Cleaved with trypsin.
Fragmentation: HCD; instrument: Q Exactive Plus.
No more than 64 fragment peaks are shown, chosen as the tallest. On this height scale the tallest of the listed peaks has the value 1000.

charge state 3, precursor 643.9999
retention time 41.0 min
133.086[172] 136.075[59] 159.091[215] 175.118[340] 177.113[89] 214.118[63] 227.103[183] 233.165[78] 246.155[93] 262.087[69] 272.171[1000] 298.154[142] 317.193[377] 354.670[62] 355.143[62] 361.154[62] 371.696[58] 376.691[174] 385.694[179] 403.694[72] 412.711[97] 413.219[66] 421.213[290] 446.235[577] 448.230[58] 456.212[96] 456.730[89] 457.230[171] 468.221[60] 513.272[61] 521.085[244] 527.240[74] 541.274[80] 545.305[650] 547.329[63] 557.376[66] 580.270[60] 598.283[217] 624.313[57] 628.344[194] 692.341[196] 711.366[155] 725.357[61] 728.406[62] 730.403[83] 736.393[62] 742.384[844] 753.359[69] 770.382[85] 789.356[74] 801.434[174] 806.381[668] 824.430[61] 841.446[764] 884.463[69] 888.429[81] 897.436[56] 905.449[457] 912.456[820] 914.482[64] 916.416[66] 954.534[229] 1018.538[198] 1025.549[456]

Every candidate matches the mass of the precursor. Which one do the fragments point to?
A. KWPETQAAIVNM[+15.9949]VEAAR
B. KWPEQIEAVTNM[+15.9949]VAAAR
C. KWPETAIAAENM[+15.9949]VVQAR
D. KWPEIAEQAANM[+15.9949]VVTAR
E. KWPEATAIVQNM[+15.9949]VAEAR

KWPETQAAIVNM[+15.9949]VEAAR, candidate A. Number of matched b and y ions: 18 for A, 4 for B, 3 for C, 3 for D and 8 for E.

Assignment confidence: 0.99
Peak annotations: 159.091 -> immonium W | 175.118 -> y1 | 214.118 -> VN internal | 227.103 -> PE internal | 246.155 -> y2 | 262.087 -> NM[+15.9949] internal | 298.154 -> b2-NH3 | 317.193 -> y3 | 361.154 -> VNM[+15.9949] internal | 371.696 -> y7-CH4SO++ | 376.691 -> b6-H2O++ | 385.694 -> b6++ | 403.694 -> y7++ | 421.213 -> b7++ | 446.235 -> y4 | 456.730 -> b8++ | 513.272 -> b9++ | 541.274 -> b4 | 545.305 -> y5 | 598.283 -> PETQAA internal | 624.313 -> b5-H2O | 628.344 -> y6-CH4SO | 692.341 -> y6 | 742.384 -> a6 | 753.359 -> b6-NH3 | 770.382 -> b6 | 789.356 -> y7-NH3 | 806.381 -> y7 | 841.446 -> y8-CH4SO | 884.463 -> a8 | 888.429 -> y8-NH3 | 905.449 -> y8 | 912.456 -> b8 | 954.534 -> y9-CH4SO | 1018.538 -> y9 | 1025.549 -> b9